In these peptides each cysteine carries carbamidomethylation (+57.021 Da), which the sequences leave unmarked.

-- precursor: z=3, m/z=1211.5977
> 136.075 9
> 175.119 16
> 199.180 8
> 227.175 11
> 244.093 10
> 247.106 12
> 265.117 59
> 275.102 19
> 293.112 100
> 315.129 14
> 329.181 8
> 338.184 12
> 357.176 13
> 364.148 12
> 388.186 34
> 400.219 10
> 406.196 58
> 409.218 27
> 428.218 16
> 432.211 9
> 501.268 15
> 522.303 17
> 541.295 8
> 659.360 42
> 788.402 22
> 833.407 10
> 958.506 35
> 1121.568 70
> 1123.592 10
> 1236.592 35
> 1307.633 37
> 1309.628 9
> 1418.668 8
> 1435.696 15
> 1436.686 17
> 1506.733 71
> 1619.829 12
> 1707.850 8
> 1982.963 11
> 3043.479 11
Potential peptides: {"EYLLAGADIIETNTFSSTSIAQADYGLEHLAYR": "high"}
Modifications: none; Elemental formula: C162H246N40O55; Mass error: +0.8 ppm; Matched intensity: 87%; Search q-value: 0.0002
Assigned peaks: 136.075 is Imm-Y, 175.119 is y1, 199.180 is int(LL-CO), 227.175 is int(LL), 244.093 is int(GAD), 265.117 is a2, 275.102 is b2-H2O, 293.112 is b2, 315.129 is int(QAD), 338.184 is y2, 357.176 is int(GADI), 388.186 is b3-H2O, 400.219 is int(SIAQ), 406.196 is b3, 409.218 is y3, 501.268 is b4-H2O, 522.303 is y4, 659.360 is y5, 788.402 is y6, 833.407 is b8, 958.506 is y8, 1121.568 is y9, 1236.592 is y10, 1307.633 is y11, 1418.668 is y12-NH3, 1435.696 is y12, 1506.733 is y13, 1619.829 is y14, 3043.479 is y28

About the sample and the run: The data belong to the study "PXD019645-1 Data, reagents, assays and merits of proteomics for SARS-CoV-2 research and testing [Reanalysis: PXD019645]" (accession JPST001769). Digestion enzyme: trypsin. The instrument used was Orbitrap Fusion Lumos.